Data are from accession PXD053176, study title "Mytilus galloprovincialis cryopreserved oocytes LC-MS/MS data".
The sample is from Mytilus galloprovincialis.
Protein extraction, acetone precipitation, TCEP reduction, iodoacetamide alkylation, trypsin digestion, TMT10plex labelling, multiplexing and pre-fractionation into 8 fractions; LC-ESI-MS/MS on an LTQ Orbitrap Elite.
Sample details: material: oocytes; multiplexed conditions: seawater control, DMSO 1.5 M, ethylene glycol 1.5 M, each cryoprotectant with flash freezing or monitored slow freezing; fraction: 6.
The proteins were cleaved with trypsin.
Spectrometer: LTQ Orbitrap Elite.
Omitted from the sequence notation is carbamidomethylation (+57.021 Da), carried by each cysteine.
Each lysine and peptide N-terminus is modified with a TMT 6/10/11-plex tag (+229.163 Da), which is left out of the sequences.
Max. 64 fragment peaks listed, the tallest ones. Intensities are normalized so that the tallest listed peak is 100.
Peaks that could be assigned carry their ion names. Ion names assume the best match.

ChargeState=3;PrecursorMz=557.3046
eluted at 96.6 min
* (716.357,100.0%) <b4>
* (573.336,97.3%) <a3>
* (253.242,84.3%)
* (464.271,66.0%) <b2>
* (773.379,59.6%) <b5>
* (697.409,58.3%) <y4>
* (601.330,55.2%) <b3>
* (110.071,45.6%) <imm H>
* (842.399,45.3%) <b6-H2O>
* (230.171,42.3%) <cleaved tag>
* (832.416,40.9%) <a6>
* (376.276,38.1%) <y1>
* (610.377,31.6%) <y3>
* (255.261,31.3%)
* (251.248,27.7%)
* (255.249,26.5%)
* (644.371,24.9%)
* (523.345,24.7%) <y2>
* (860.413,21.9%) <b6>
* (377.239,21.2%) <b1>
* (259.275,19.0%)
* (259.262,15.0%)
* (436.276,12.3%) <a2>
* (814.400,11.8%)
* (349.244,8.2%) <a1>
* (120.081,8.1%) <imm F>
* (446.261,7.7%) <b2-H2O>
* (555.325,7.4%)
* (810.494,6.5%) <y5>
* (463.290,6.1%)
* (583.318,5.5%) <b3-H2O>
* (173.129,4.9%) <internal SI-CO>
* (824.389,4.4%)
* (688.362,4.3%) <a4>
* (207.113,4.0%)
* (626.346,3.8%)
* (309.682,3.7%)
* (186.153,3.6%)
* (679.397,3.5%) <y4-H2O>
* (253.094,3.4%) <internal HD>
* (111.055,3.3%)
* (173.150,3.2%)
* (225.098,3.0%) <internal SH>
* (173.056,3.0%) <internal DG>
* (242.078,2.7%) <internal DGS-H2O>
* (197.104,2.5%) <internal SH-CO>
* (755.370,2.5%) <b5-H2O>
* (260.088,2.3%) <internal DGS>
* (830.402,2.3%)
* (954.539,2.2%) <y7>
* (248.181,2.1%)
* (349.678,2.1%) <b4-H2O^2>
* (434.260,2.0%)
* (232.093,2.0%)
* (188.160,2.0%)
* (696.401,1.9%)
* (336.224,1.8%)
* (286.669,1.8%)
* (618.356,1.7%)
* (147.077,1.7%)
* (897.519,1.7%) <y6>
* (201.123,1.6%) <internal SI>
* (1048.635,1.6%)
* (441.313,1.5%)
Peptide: FSHDGSISSFK
Est. probability: 99%
Competing matches: nothing close
Modified residues: only the fixed ones; Formula: C70[13C]8H118N16[15N]2O22; Theoretical neutral mass: 1668.8877 Da; Precursor mass error: +2.5 ppm; Share of listed intensity explained: 73%; Backbone bonds with an ion: 10 of 10; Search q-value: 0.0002; From protein: VWFD domain-containing protein (MGAL_10B092382A, A0A8B6HNF8); Location: 1520-1530; Organism: Mytilus galloprovincialis